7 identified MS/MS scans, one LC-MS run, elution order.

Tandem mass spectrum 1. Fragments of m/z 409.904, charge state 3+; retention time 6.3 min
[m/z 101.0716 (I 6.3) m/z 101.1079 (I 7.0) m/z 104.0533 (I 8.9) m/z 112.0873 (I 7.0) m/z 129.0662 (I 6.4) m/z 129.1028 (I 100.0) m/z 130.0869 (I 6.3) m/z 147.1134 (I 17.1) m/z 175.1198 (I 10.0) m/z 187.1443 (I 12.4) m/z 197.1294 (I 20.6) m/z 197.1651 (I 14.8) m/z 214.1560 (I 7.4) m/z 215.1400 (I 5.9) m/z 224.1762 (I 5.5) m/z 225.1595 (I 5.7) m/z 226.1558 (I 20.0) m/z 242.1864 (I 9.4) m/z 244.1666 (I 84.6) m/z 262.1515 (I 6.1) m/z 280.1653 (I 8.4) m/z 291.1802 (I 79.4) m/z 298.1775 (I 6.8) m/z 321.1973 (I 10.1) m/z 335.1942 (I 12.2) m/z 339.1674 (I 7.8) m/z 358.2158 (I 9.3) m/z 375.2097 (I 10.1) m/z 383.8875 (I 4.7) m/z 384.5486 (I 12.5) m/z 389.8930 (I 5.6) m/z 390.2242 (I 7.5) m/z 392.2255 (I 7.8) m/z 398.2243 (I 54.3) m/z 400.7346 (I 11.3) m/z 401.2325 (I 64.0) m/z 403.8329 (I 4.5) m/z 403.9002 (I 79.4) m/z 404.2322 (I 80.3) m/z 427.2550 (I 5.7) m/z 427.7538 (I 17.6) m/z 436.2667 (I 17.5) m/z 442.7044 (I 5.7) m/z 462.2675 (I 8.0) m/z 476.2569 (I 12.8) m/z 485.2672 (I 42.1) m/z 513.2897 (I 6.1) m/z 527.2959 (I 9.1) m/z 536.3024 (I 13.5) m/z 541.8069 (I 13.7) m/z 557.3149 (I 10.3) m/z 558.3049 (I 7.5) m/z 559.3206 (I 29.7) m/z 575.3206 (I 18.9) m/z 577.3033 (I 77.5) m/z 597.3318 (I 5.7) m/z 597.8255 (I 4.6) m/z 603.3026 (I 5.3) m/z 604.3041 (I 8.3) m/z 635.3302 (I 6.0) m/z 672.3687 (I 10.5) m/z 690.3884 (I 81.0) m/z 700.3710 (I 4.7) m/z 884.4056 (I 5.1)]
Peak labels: 175.1198 y1 +R; 262.1515 y2 +S; 462.2675 y4 +SL; 559.3206 y5 +P; 280.1653 y5 2+; 358.2158 y6 2+ +R; 436.2667 y7 2+ +R; 291.1802 y7 3+; 335.1942 b5 2+; 527.2959 b9 2+; 427.7538 y7-NH3 2+; 485.2672 y8-NH3 2+; 541.8069 y9-NH3 2+; 339.1674 b3-H2O; 375.2097 b6-NH3 2+; 101.0716 a1; 214.1560 a2; 403.9002 prec-H2O 3+; 404.2322 prec-NH3 3+; 298.1775 internal PSL; 112.0873 imm. R-NH3
Likeliest peptide: QIDRRPSLSR
Confidence in the match: firm, 99%
Other possibilities: n/a
Monoisotopic mass: 1226.6844 Da
Explained intensity: 37%
Further peaks fit a co-eluting peptide: KLTTMPK (2+), giving 147.1134 y1; 242.1864 b2; 244.1666 y2; 476.2569 y4; 575.3206 b5; 577.3033 y5; 690.3884 y6

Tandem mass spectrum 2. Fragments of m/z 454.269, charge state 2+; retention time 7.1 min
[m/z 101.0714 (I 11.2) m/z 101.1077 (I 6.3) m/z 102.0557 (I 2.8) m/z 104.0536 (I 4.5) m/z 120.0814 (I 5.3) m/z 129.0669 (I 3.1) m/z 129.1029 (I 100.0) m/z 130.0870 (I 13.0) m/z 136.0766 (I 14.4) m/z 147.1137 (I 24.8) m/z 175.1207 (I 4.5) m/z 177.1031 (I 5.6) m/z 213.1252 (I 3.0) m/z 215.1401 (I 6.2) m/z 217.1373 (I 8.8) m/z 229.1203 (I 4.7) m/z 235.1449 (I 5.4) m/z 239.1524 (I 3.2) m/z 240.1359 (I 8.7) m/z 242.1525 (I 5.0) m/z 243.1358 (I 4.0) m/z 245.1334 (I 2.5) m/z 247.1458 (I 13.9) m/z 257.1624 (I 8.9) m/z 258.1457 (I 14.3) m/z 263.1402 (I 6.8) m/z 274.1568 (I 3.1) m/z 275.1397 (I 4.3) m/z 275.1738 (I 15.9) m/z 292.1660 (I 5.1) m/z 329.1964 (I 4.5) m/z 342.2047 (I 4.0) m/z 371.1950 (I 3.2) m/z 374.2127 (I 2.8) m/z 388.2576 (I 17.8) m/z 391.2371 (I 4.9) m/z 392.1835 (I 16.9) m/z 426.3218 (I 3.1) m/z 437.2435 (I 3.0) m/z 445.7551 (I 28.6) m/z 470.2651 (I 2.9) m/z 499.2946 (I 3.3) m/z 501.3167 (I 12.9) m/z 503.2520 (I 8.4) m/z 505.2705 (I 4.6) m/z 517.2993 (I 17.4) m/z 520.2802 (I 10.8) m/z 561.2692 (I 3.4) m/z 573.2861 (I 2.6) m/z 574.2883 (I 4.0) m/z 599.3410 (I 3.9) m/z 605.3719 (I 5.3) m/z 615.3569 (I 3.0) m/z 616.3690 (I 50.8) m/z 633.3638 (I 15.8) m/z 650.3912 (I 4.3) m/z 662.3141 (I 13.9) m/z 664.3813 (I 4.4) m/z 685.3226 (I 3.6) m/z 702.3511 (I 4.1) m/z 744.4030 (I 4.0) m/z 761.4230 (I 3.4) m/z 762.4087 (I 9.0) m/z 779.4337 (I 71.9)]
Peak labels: 147.1137 y1 +K; 275.1738 y2 +Q; 388.2576 y3 +I; 517.2993 y4 +E; 616.3690 y5 +V; 779.4337 y6 +Y; 292.1660 b2 +KY; 391.2371 b3 +V; 520.2802 b4 +E; 633.3638 b5 +I; 761.4230 b6 +Q; 129.1029 y1-H2O; 130.0870 y1-NH3; 257.1624 y2-H2O; 258.1457 y2-NH3; 499.2946 y4-H2O; 599.3410 y5-NH3; 762.4087 y6-NH3; 274.1568 b2-H2O; 275.1397 b2-NH3; 374.2127 b3-NH3; 503.2520 b4-NH3; 615.3569 b5-H2O; 744.4030 b6-NH3; 101.1077 a1; 605.3719 a5; 445.7551 prec-NH3 2+; 215.1401 internal EI-CO; 229.1203 internal VE; 235.1449 internal YV-CO; 242.1525 internal IQ; 243.1358 internal EI; 263.1402 internal YV; 342.2047 internal VEI; 371.1950 internal EIQ; 392.1835 internal YVE; 470.2651 internal VEIQ; 505.2705 internal YVEI; 101.0714 imm. Q; 102.0557 imm. E; 136.0766 imm. Y
Likeliest peptide: KYVEIQK
Confidence in the match: firm, 99%
Other possibilities: n/a
Monoisotopic mass: 906.5175 Da
Explained intensity: 81%

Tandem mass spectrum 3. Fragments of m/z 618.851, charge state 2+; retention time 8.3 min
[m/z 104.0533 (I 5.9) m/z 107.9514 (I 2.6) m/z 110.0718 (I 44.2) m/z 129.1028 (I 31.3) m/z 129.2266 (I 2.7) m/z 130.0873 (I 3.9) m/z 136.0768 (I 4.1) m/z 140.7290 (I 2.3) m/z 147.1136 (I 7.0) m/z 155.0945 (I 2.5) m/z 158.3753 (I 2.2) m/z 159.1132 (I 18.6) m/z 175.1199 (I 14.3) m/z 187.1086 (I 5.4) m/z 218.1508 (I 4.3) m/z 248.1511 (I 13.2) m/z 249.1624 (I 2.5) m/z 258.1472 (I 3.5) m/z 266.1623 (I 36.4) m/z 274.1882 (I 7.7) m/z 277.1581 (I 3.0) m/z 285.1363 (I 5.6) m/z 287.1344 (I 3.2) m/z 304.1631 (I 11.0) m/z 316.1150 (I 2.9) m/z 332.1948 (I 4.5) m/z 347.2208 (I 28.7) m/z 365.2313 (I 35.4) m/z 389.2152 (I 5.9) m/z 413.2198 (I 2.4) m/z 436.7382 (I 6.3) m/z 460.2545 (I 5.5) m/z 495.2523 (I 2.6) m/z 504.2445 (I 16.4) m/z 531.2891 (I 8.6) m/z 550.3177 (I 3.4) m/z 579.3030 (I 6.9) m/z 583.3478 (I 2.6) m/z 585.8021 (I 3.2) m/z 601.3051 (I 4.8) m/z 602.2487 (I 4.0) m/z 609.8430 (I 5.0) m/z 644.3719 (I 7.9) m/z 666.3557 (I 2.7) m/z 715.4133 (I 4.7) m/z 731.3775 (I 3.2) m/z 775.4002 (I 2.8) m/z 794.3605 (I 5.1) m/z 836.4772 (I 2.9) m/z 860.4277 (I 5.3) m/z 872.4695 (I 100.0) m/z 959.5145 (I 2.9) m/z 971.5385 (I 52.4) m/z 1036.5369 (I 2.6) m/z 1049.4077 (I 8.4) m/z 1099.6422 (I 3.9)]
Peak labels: 147.1136 y1 +K; 218.1508 y2 +A; 332.1948 y4 +GG; 389.2152 y5 +G; 460.2545 y6 +A; 531.2891 y7 +A; 644.3719 y8 +I; 872.4695 y10 +PM; 436.7382 y10 2+; 971.5385 y11 +V; 1099.6422 y12 +K; 550.3177 y12 2+; 266.1623 b2 +HK; 365.2313 b3 +V; 129.1028 y1-H2O; 130.0873 y1-NH3; 258.1472 y3-NH3; 248.1511 b2-H2O; 347.2208 b3-H2O; 609.8430 prec-H2O 2+; 104.0533 imm. M; 110.0718 imm. H
Likeliest peptide: HKVPMIAAGGGAK
Confidence in the match: firm, 99%
Other possibilities: n/a
Monoisotopic mass: 1235.6809 Da
Explained intensity: 71%

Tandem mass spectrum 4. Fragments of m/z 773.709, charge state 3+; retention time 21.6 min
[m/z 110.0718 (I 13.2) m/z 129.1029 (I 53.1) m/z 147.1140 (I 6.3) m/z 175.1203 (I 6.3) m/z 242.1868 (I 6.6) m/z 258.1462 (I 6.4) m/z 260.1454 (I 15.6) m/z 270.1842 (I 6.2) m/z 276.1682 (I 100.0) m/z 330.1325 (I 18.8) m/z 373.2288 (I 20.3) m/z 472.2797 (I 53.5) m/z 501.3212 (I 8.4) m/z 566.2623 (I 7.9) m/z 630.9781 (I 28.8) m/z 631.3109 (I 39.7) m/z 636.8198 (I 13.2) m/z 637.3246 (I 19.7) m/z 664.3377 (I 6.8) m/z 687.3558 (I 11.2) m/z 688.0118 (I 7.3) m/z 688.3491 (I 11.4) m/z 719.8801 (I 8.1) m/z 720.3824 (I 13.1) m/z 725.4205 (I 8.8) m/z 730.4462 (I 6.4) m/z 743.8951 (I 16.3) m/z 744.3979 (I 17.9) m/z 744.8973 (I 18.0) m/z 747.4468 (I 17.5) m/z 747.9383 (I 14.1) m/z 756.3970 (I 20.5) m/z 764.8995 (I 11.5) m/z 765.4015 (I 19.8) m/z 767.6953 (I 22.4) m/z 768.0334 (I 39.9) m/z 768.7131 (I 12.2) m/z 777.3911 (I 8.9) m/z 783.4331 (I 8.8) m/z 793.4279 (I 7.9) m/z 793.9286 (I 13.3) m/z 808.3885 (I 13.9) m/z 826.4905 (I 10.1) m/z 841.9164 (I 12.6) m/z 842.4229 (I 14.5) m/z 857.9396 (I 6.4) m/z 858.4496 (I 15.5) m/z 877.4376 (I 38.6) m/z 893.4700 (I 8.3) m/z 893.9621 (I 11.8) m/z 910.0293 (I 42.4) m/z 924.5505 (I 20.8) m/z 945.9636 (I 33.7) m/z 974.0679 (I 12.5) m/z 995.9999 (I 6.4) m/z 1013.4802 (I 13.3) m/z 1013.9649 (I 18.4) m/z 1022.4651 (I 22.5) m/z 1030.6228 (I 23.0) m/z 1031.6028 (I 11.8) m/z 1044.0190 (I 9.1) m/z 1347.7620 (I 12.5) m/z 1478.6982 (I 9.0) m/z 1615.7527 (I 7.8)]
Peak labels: 175.1203 y1 +R; 276.1682 y2 +T; 719.8801 y12 2+; 777.3911 y13 2+ +D; 841.9164 y14 2+ +E; 877.4376 y15 2+ +A; 945.9636 y16 2+ +H; 330.1325 b3 +EEA; 566.2623 b5 +VH; 1013.4802 b18-H2O 2+; 1013.9649 b18-NH3 2+; 768.0334 prec-NH3 3+; 110.0718 imm. H; 720.3824 y12 2+ 13C; 842.4229 y14 2+ 13C
Likeliest peptide: EEAVHAEDLGQYYRVPADTR
Confidence in the match: good, 90%
Other possibilities: n/a
Monoisotopic mass: 2318.0927 Da
Explained intensity: 31%
Further peaks fit a co-eluting peptide: MKIKPLDDRVLVKPVDPVEK (3+), giving 147.1140 y1; 260.1454 b2; 373.2288 b3; 472.2797 y4; 501.3212 b4; 783.4331 y7; 826.4905 b7

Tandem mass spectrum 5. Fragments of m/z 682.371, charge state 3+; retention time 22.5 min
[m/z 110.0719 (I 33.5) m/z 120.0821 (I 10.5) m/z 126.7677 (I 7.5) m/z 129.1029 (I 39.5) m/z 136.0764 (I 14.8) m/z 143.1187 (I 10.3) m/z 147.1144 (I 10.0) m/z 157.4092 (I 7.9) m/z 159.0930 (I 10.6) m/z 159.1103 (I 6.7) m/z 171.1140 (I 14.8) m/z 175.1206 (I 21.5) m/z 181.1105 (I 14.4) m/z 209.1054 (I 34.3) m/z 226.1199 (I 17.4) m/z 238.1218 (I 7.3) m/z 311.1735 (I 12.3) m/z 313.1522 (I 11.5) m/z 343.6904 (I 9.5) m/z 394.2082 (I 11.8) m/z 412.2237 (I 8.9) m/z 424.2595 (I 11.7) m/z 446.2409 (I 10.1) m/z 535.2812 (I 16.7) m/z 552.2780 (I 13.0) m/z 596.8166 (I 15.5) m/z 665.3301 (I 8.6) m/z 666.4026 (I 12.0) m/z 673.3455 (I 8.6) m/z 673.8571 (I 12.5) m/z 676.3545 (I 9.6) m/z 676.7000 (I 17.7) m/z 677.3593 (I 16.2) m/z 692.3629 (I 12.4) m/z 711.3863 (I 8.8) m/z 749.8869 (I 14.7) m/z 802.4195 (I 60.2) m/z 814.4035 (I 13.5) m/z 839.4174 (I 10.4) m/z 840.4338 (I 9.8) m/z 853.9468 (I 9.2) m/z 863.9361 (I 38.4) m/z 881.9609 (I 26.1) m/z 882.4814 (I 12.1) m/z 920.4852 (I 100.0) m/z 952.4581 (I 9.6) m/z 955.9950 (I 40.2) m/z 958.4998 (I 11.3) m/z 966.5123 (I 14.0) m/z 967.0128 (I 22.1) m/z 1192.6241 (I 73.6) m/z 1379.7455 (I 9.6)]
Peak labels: 147.1144 y1 +K; 676.3545 y6; 839.4174 y7 +Y; 1192.6241 y11; 596.8166 y11 2+; 802.4195 y15 2+; 966.5123 y19 2+; 171.1140 b2 +IG; 129.1029 y1-H2O; 424.2595 b5-H2O; 143.1187 a2; 676.7000 prec-NH3 3+; 226.1199 internal PAG; 313.1522 internal PQS; 412.2237 internal PQSV; 136.0764 imm. Y; 967.0128 y19 2+ 13C
Likeliest peptide: IGIGTPQSVPAGKYAEESLK
Confidence in the match: good, 90%
Other possibilities: n/a
Monoisotopic mass: 2044.0841 Da
Explained intensity: 38%

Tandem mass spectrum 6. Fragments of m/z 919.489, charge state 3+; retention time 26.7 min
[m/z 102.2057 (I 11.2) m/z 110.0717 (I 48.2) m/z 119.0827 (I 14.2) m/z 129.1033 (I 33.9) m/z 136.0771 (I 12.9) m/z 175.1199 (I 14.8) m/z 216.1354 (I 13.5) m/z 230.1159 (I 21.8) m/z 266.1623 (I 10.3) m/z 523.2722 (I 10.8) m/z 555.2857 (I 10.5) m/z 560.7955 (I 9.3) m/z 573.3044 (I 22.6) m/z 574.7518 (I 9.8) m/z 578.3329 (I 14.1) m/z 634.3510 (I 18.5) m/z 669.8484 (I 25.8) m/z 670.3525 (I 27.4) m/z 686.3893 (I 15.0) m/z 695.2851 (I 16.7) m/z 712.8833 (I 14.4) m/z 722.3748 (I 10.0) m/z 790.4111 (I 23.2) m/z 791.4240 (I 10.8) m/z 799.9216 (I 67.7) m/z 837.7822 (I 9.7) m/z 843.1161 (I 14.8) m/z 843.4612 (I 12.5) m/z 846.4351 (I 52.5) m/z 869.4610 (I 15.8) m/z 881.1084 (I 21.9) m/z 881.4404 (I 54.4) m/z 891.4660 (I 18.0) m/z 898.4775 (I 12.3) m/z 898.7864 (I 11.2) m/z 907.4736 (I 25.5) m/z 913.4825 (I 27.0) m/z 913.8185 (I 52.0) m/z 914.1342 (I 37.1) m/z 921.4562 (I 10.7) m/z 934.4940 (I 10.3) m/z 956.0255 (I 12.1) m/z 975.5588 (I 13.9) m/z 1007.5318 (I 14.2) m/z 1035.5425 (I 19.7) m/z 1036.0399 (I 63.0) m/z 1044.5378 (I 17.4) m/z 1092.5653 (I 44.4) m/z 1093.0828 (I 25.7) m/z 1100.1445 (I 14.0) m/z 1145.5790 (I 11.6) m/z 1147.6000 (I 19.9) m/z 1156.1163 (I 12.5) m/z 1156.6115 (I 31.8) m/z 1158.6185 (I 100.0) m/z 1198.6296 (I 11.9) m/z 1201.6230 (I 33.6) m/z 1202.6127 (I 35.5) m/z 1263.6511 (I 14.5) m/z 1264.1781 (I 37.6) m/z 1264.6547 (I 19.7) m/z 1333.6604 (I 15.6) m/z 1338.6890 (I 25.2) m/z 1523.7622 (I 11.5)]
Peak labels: 216.1354 y4 2+; 578.3329 y5 +F; 790.4111 y7 +PD; 891.4660 y8 +T; 1158.6185 y11 +PAV; 695.2851 b6; 921.4562 b8 +II; 799.9216 b14 2+; 129.1033 y1-H2O; 1044.5378 y10-NH3; 791.4240 b14-NH3 2+; 913.4825 prec-H2O 3+; 913.8185 prec-NH3 3+; 110.0717 imm. H; 136.0771 imm. Y
Likeliest peptide: SSYGYHIILVEAHKPAVTPDFNAVK
Confidence in the match: good, 90%
Other possibilities: n/a
Monoisotopic mass: 2755.4334 Da
Explained intensity: 32%
Further peaks fit a co-eluting peptide: TQSKQLGFETIALHGGQIPDSATLSR (3+), giving 175.1199 y1; 230.1159 b2; 573.3044 b5; 634.3510 y6; 686.3893 b6; 846.4351 y8; 1201.6230 y12; 1338.6890 y13

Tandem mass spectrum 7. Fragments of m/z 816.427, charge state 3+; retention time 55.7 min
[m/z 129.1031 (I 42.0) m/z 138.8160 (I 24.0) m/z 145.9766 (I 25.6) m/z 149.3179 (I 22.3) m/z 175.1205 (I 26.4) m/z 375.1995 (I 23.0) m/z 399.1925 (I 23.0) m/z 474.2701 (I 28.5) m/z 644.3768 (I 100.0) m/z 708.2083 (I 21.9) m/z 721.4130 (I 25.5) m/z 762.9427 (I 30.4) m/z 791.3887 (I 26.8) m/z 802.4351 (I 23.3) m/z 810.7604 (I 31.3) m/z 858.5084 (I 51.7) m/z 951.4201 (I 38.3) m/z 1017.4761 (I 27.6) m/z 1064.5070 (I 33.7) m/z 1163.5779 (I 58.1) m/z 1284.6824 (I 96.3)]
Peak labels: 175.1205 y1 +R; 375.1995 y3 +AE; 474.2701 y4 +V; 644.3768 y6 +GI; 858.5084 y8 +TI; 1284.6824 y12; 951.4201 b9; 1064.5070 b10 +L; 1163.5779 b11 +V; 810.7604 prec-NH3 3+
Likeliest peptide: AKEYMEAGALVPDDVTIGIVAER
Confidence in the match: good, 90%
Other possibilities: n/a
Monoisotopic mass: 2446.2414 Da
Explained intensity: 62%

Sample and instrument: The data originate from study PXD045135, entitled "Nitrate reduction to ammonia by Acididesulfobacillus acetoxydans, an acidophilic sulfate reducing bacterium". The sample comes from Acididesulfobacillus acetoxydans. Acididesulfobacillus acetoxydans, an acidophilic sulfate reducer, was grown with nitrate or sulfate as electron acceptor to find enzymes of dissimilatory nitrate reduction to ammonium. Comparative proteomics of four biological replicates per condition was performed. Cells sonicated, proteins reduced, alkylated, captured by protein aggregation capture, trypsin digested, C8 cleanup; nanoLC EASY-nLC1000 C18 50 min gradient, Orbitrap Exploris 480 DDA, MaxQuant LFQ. The sample: strain: DSM 29876; material: cells; medium: anoxic basal medium with glycerol and yeast extract; time: mid-exponential phase; treatment: nitrate as electron acceptor (20 mM nitrate). Proteolysis was carried out with trypsin. Instrument: Orbitrap Exploris 480, HCD.